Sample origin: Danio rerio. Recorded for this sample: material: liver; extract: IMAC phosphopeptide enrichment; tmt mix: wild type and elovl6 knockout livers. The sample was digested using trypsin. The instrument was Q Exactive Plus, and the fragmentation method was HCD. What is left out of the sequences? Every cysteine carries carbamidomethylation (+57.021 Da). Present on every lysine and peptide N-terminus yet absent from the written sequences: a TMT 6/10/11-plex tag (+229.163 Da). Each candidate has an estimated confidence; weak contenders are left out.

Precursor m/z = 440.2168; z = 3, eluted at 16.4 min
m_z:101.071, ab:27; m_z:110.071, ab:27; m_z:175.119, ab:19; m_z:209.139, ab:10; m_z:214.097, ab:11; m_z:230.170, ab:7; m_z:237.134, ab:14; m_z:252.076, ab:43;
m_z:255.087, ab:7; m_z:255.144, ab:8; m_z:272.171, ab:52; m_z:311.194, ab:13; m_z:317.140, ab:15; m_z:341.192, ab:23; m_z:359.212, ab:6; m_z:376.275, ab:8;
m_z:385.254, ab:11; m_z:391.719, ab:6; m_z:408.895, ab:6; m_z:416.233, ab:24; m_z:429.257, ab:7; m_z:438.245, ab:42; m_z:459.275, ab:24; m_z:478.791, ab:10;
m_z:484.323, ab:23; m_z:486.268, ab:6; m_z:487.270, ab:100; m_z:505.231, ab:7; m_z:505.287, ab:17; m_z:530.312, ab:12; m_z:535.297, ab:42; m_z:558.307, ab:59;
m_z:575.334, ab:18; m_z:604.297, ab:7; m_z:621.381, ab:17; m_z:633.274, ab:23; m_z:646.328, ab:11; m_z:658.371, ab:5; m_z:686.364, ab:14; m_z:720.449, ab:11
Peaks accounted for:
- y1, 175.119
- y2, 272.171
- y5, 633.274
- y5^2+, 317.140
- b1, 359.212
- b2, 416.233
- b3, 487.270
- b4, 558.307
- b5, 686.364
- y2-NH3, 255.144
- y3-H3PO4, 341.192
- y4-H3PO4, 438.245
- y5-H3PO4, 535.297
- a3, 459.275
- a4, 530.312
- a5, 658.371
- imm. Q, 101.071
- intact tag, 230.170
Best match: EGAAQPPS(ph)PR
Match probability: 99%
Mass error: +0.3 ppm | Cleavages seen: 7 of 9 | Taxon: Danio rerio | Order taken from the database: P6-S8